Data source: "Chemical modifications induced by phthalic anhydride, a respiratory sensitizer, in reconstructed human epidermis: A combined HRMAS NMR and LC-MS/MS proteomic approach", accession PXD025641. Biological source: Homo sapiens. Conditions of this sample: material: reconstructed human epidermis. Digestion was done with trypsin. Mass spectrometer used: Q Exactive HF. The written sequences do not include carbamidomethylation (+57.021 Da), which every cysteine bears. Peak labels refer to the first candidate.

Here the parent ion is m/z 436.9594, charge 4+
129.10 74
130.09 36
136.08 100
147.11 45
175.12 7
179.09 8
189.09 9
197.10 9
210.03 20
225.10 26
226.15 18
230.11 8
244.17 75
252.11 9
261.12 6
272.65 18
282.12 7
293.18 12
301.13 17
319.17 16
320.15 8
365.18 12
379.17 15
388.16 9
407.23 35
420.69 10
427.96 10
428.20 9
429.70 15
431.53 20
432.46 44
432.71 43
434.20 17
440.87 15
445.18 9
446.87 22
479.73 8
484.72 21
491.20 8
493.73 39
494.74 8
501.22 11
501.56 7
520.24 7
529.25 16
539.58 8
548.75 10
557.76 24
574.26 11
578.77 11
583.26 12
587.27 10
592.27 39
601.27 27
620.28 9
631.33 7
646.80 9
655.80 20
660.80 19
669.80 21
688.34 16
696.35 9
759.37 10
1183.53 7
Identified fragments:
136.08 Imm-Y
244.17 y2
129.10 y1-H2O
147.11 y1
432.46 parent-H2O++++
432.71 parent-NH3++++
592.27 b11-H2O++
493.73 b8++
130.09 y1-NH3
407.23 y3
601.27 b11++
225.10 b2
557.76 b10++
446.87 b12+++
484.72 b8-H2O++
669.80 b12++
660.80 b12-H2O++
272.65 y4++
226.15 y2-H2O
301.13 internal HY
529.25 b9++
688.34 y6
429.70 b7++
379.17 b6++
501.22 b13+++
759.37 y7
548.75 b10-H2O++
420.69 b7-H2O++
696.35 y12++
197.10 a2
388.16 internal SHY
445.18 internal GSHY
230.11 internal TQ
491.20 b4
282.12 internal GSH
631.33 y5
520.24 b9-H2O++
1183.53 b11-H2O
261.12 internal YP
Best hit: HSEHIH(ox)TQAGSHYPK, weak, 40%; alternatively HSEH(ox)IHTQAGSHYPK, very weak, 25%
The peaks do not settle the modification site.
Observed mass: 1743.808 Da